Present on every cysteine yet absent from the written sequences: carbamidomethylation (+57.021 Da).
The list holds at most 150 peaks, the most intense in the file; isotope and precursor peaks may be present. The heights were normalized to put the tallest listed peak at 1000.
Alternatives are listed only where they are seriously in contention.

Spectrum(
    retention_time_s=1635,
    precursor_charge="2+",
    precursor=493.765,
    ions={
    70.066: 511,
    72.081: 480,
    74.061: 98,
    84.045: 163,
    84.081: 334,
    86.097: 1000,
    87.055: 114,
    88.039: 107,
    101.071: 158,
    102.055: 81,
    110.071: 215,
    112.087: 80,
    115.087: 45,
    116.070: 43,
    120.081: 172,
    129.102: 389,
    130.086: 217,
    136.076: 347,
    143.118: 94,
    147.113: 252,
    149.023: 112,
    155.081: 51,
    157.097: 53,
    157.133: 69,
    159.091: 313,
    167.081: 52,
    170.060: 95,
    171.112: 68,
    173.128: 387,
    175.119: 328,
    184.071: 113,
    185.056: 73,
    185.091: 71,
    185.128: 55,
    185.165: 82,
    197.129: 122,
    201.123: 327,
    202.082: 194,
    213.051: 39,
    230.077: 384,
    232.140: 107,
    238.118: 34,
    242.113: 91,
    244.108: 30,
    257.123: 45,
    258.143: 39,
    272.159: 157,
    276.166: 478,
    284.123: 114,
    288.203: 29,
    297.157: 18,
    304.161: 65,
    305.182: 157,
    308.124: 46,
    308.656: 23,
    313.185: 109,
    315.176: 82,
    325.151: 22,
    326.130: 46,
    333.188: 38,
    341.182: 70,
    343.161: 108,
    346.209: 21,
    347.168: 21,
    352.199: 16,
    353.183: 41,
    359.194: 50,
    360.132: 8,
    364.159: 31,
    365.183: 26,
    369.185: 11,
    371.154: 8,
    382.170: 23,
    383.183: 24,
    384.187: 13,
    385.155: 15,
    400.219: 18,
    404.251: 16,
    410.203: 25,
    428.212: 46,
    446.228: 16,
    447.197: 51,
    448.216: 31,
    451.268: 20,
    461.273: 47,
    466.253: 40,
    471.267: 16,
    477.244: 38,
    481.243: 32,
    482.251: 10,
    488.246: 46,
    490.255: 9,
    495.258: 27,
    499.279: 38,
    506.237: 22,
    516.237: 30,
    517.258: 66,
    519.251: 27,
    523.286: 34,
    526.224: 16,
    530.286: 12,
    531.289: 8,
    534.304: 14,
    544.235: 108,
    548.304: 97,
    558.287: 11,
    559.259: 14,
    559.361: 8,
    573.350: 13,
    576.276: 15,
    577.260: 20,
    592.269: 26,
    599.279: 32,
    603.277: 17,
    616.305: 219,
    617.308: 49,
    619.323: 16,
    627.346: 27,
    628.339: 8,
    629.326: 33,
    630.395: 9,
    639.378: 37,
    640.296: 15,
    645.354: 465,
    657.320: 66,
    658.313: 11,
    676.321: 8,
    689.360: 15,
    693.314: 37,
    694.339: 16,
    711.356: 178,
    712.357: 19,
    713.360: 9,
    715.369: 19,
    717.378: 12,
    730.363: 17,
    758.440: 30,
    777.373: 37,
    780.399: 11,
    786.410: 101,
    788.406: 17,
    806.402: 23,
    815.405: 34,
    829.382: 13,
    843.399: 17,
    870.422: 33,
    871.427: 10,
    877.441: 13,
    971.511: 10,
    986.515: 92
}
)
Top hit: TVAVPGESAR (prob. 0.99)
Chemical formula: C41H71N13O15 | Monoisotopic mass: 985.5193 Da | Share of listed intensity explained: 26% | Cleavages seen: 6 of 9 | Observed mass: 985.515 Da | Stretches of unproven order: T1-V2, G6-E7, S8-A9
Matched peaks:
y1: 175.12
y3: 333.19
y5: 519.25
y6: 616.31
y6^2+: 308.66
y7: 715.37
y8: 786.41
b2: 201.12
b3: 272.16
y3-18: 315.18
y6-17: 599.28
a1: 74.06
a2: 173.13
internal-PGE: 284.12
internal-PGES: 371.15
imm. P: 70.07
imm. V: 72.08
imm. E-18: 84.05
imm. E: 102.06
imm. R-17: 112.09
y6 M+1: 617.31

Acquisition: The sample originates from Schistosoma mansoni. Sample details: material: male head; time: adult, 45 days after mouse infection; sex: male. Cleavage enzyme: trypsin.